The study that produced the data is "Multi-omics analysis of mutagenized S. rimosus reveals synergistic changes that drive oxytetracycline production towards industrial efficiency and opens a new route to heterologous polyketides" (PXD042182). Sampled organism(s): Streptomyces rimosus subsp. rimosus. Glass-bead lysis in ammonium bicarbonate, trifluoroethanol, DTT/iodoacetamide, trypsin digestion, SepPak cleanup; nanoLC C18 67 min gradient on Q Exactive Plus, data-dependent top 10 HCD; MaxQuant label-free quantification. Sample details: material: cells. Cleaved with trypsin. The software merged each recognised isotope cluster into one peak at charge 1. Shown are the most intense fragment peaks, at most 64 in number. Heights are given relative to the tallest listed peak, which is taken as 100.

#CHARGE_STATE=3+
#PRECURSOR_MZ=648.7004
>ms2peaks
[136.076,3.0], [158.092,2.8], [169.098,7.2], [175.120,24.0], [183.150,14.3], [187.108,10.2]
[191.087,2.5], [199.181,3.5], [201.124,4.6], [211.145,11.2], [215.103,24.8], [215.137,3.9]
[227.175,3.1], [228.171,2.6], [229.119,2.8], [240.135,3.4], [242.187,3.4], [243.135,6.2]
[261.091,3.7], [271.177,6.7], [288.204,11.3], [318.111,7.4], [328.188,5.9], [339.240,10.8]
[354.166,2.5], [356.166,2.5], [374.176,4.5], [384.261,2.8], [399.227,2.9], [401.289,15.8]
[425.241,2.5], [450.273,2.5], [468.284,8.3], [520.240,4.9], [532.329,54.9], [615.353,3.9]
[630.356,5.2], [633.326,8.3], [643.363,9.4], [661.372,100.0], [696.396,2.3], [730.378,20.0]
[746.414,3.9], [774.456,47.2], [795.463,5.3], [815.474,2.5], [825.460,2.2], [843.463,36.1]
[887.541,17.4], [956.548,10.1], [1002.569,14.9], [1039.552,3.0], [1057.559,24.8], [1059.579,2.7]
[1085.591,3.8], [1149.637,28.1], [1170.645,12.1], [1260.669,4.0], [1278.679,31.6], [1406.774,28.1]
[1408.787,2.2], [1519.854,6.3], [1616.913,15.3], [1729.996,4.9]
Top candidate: VDLPLKEFDLLEMLLR (99%)
Chemical formula: C90H150N20O25S | Monoisotopic mass: 1943.0802 Da | Error: -0.4 ppm | Matched intensity: 84% | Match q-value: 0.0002 | Source protein: Sensory transduction protein RegX3 (regX1, A0ABY3Z1A2) | Species: Streptomyces rimosus | Neutral mass: 1943.079 Da
Peak annotations:
mz,ion
158.092,y1-17
175.120,y1
183.150,internal LP-28
187.108,a2
199.181,internal LL-28
201.124,internal DL-28
211.145,internal LP
215.103,b2
227.175,internal LL
229.119,internal DL
242.187,internal LK
243.135,internal LE
261.091,internal EM
271.177,y2-17
288.204,y2
328.188,b3
339.240,internal PLK
356.166,internal LEM-18
374.176,internal LEM
384.261,y3-17
401.289,y3
425.241,b4
468.284,internal PLKE
520.240,internal KEFD
532.329,y4
615.353,internal PLKEF
643.363,y5-18
661.372,y5
730.378,internal PLKEFD
774.456,y6
795.463,b7
887.541,y7
1002.569,y8
1039.552,b9-18
1057.559,b9
1149.637,y9
1170.645,b10
1260.669,y10-18
1278.679,y10
1406.774,y11
1519.854,y12
1616.913,y13
1729.996,y14